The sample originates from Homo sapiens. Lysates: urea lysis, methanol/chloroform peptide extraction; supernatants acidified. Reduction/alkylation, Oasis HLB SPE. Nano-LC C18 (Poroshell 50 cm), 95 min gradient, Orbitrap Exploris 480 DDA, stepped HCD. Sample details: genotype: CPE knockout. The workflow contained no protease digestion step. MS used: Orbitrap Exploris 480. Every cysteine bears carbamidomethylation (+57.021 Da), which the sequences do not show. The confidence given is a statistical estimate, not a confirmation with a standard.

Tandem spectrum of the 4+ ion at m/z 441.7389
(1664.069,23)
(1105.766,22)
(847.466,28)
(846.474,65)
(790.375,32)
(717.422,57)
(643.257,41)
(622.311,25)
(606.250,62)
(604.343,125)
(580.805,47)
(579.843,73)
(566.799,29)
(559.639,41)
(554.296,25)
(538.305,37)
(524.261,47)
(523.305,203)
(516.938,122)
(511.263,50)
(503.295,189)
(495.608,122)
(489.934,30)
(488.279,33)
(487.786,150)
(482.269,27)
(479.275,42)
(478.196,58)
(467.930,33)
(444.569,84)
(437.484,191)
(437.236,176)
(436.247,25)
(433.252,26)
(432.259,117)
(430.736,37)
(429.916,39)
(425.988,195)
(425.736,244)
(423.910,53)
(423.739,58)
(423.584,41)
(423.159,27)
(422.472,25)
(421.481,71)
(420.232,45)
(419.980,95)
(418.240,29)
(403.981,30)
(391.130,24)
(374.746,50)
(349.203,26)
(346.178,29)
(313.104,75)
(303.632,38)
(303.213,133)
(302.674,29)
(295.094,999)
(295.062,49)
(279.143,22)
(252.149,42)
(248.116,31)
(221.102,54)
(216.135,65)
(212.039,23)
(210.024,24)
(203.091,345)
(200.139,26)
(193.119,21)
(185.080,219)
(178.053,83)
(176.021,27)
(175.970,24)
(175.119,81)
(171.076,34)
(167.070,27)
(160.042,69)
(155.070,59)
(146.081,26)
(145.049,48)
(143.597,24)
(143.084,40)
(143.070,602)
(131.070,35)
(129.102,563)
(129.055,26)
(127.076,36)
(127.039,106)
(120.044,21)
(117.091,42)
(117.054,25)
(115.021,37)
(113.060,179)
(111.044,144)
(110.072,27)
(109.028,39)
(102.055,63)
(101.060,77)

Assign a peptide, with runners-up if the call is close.
  SKM(+15.99)DQLAKELTAEKR (99%)

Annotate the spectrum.
immonium E (102.06) | y2-NH3²⁺ (143.60) | y1 (175.12) | b2 (216.14) | y4²⁺ (252.15) | y5²⁺ (302.67) | y2 (303.21) | b5²⁺ (303.63) | y9³⁺ (349.20) | int. M(+15.99)DQ (391.13) | y14⁴⁺ (419.98) | y14⁴⁺ iso1 (420.23) | y7²⁺ (423.74) | precursor-CH4SO⁴⁺ (425.74) | precursor-CH4SO⁴⁺ iso1 (425.99) | y3 (432.26) | precursor-H2O⁴⁺ (437.24) | precursor-NH3⁴⁺ (437.48) | y12³⁺ (467.93) | b4 (478.20) | y8-NH3²⁺ (479.28) | y8²⁺ (487.79) | y4 (503.30) | y13³⁺ (516.94) | y9²⁺ (523.31) | b9²⁺ (524.26) | y14³⁺ (559.64) | y10²⁺ (579.84) | b10²⁺ (580.81) | y5 (604.34) | b5 (606.25) | b11-H2O²⁺ (622.31) | y6 (717.42) | b7 (790.38) | y7 (846.47)